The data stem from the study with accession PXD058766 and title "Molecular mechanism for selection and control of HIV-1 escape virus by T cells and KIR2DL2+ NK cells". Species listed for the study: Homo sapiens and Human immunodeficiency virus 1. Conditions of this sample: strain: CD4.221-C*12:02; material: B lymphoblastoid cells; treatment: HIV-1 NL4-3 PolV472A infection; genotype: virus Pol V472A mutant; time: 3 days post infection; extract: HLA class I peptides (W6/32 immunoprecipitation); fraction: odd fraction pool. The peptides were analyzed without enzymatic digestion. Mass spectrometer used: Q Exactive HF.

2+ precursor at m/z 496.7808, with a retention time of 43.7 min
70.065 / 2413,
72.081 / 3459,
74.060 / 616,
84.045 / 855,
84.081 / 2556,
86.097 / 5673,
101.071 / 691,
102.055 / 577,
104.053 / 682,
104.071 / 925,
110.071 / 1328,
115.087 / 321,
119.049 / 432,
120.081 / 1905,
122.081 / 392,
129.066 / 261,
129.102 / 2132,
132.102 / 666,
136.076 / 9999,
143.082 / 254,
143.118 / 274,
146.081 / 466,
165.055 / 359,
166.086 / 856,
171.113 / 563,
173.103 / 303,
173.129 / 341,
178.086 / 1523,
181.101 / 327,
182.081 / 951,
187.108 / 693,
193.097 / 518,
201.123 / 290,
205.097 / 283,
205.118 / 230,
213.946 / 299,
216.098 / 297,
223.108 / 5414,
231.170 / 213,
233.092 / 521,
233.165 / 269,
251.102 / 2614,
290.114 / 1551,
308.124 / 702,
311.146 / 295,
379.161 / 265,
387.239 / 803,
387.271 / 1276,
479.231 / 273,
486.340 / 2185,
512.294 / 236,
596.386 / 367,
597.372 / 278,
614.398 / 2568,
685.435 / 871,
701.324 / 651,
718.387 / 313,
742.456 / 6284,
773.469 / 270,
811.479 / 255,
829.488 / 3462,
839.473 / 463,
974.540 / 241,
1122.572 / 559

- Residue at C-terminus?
  The residue is leucine or isoleucine (L/I).

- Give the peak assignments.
  132.102: y1, 231.170: y2, 387.271: y3, 486.340: y4, 614.398: y5, 685.435: y6, 742.456: y7, 829.488: y8, 251.102: b2, 308.124: b3, 379.161: b4, 597.372: y5-NH3, 811.479: y8-H2O, 233.092: b2-H2O, 290.114: b3-H2O, 223.108: a2, 129.066: internal GA, 216.098: internal SGA, 72.081: imm(V), 84.045: imm(Q-NH3), 86.097: imm(L/I), 101.071: imm(Q), 136.076: imm(Y)

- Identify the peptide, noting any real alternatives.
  {"YSGAQVRVL": "99%"}

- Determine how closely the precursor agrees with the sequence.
  Theoretical m/z = 496.7798, thus error = +2.0 ppm.

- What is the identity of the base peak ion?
  That peak, m/z 136.076, is imm(Y): the immonium ion of tyrosine.

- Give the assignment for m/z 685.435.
  For m/z 685.435, the assignment is y6: the last 6 residues (AQVRVL), charge 1+.